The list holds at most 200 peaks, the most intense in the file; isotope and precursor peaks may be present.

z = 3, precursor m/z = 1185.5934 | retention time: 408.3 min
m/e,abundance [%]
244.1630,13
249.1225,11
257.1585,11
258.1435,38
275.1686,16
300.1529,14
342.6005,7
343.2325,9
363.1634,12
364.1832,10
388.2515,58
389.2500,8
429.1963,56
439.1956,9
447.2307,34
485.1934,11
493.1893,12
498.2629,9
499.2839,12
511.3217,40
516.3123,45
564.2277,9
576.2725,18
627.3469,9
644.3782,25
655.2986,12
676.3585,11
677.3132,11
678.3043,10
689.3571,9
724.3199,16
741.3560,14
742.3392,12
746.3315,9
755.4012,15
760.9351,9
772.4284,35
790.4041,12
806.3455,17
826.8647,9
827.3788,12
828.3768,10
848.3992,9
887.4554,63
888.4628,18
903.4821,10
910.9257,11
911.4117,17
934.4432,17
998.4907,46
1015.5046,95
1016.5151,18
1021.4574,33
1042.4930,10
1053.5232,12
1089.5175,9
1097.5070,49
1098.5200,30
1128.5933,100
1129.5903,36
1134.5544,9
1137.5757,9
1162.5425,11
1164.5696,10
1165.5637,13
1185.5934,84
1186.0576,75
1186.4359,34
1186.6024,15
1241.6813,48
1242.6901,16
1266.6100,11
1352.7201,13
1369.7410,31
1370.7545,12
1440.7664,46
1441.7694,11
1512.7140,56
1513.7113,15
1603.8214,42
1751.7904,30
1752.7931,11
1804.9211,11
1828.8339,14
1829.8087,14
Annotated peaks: 275.1686 y2; 388.2515 y3; 516.3123 y4; 644.3782 y5; 772.4284 y6; 887.4554 y7; 1015.5046 y8; 1128.5933 y9; 1241.6813 y10; 1369.7410 y11; 1440.7664 y12; 1603.8214 y13; 249.1225 b2; 493.1893 b4; 564.2277 b5; 677.3132 b6; 806.3455 b7; 934.4432 b8; 1097.5070 b9; 826.8647 b15(2+); 1751.7904 b16; 257.1585 y2-H2O; 258.1435 y2-NH3; 499.2839 y4-NH3; 627.3469 y5-NH3; 755.4012 y6-NH3; 998.4907 y8-NH3; 1352.7201 y11-NH3; 676.3585 y11-H2O(2+); 910.9257 b17-H2O(2+); 911.4117 b17-NH3(2+); 300.1529 internal DAL; 363.1634 internal YAQ; 364.1832 internal SLY; 429.1963 internal EDAL; 485.1934 internal PNSAD; 498.2629 internal QQQL; 888.4628 y7 M+1; 1016.5151 y8 M+1; 1098.5200 b9 M+1; 1129.5903 y9 M+1; 1242.6901 y10 M+1; 1370.7545 y11 M+1; 1441.7694 y12 M+1; 1752.7931 b16 M+1
Candidate sequences:
1. TFEDALEKYPNSADAVSLYAQILQDQQQLQK	99%
Mass error: +0.2 ppm
Intensity explained: 63%
Cleavages seen: 21 of 30
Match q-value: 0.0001
From protein: Uncharacterized protein (TRIADDRAFT_24576, B3RTK8)
Position in protein: 422-452
Neutral mass: 3553.758 Da

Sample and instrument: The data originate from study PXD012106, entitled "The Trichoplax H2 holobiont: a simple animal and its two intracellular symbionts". The sample was obtained from Trichoplax sp. H2. Sample details: material: whole animals. Cleavage enzyme: trypsin. Instrument: Q Exactive (fragmentation by HCD).